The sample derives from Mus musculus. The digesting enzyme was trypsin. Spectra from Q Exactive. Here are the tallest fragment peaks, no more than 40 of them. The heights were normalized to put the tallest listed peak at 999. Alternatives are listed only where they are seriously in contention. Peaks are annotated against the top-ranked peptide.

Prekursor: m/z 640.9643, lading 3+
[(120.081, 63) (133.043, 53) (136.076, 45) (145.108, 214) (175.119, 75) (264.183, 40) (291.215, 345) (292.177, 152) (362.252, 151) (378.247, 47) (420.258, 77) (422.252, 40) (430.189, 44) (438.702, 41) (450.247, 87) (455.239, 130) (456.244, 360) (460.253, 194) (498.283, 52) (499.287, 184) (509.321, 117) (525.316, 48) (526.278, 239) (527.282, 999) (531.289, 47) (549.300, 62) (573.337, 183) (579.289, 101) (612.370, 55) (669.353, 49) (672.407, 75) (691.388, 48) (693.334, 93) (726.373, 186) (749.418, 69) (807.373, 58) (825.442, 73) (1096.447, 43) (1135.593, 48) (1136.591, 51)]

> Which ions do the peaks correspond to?
y1 291.22, intact tag 145.11, y5 726.37, y2 362.25, y3 509.32, b4 579.29, b5 693.33, b3 450.25, y6 825.44, immonium F 120.08, b6 807.37, immonium C(cam) 133.04, y4 669.35, b8 1096.45, a3 422.25

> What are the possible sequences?
#1 (+144.10)-ASFENNC(+57.02)EVGC(+57.02)FAK(+144.10) (99%)

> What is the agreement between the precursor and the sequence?
The theoretical value, m/z 640.9656, yields a relative error of -2.0 ppm.

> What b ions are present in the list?
b3, b4, b5, b6 and b8.

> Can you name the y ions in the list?
y1, y2, y3, y4, y5 and y6.

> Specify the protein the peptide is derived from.
Eukaryotic translation initiation factor 6 (Eif6, O55135), residues 5 to 18.